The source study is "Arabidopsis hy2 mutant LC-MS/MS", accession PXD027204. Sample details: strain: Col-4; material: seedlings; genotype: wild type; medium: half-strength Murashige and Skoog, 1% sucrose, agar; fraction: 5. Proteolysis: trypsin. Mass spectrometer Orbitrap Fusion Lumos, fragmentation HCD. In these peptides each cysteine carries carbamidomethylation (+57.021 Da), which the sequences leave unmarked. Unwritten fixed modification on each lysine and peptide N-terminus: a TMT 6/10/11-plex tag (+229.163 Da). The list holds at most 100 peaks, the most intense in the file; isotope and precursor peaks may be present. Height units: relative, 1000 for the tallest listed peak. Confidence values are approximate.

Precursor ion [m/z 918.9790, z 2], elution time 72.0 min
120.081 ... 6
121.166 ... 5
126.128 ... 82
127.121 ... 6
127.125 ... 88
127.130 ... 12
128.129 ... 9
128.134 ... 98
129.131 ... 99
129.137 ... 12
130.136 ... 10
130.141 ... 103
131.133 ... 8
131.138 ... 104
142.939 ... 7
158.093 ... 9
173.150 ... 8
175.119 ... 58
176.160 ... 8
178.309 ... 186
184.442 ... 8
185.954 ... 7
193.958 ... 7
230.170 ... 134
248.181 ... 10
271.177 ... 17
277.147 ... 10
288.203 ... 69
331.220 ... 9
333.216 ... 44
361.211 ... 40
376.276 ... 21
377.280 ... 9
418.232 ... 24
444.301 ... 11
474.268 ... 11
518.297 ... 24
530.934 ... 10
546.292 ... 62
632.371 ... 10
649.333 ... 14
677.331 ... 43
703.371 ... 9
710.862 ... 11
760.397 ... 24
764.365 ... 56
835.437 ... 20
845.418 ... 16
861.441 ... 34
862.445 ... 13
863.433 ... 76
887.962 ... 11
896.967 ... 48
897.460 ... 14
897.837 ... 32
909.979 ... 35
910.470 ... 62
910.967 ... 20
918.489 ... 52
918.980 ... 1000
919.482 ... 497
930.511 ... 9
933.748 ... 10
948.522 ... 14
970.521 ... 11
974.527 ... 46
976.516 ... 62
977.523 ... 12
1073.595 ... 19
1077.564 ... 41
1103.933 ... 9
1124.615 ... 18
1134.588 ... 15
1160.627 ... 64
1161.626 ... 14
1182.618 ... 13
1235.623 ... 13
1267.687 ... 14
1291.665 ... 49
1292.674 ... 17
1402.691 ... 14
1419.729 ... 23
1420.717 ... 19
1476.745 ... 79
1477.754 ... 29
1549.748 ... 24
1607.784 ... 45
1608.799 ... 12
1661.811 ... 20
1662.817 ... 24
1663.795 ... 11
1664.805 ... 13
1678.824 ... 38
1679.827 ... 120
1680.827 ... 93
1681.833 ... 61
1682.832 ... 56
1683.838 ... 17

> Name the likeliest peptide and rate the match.
MGQMSVLTGTQGEIR
Estimated confidence: 99%

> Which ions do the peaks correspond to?
175.12 is y1 | 288.20 is y2 | 474.27 is y4 | 703.37 is y6 | 760.40 is y7 | 861.44 is y8 | 974.53 is y9 | 1073.60 is y10 | 1160.63 is y11 | 1291.67 is y12 | 1419.73 is y13 | 1476.75 is y14 | 361.21 is b1 | 418.23 is b2 | 546.29 is b3 | 677.33 is b4 | 764.37 is b5 | 863.43 is b6 | 976.52 is b7 | 1077.56 is b8 | 1134.59 is b9 | 1235.62 is b10 | 1549.75 is b13 | 158.09 is y1-NH3 | 271.18 is y2-NH3 | 845.42 is b6-H2O | 1402.69 is b12-H2O | 333.22 is a1 | 518.30 is a3 | 649.33 is a4 | 835.44 is a6 | 948.52 is a7 | 909.98 is prec-H2O^2+ | 910.47 is prec-NH3^2+ | 918.98 is prec^2+ | 230.17 is intact tag | 126.13 is tag reporter | 127.12 is tag reporter | 127.13 is tag reporter | 127.13 is tag reporter | 128.13 is tag reporter | 128.13 is tag reporter | 129.13 is tag reporter | 129.14 is tag reporter | 130.14 is tag reporter | 130.14 is tag reporter | 131.13 is tag reporter | 131.14 is tag reporter | 862.45 is y8 isotope | 910.97 is prec-NH3^2+ isotope | 919.48 is prec^2+ isotope | 977.52 is b7 isotope | 1161.63 is y11 isotope | 1292.67 is y12 isotope | 1477.75 is y14 isotope

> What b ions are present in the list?
b1, b2, b3, b4, b5, b6, b7, b8, b9, b10 and b13.

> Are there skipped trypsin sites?
No.

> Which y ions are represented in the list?
y1, y2, y4, y6, y7, y8, y9, y10, y11, y12, y13 and y14.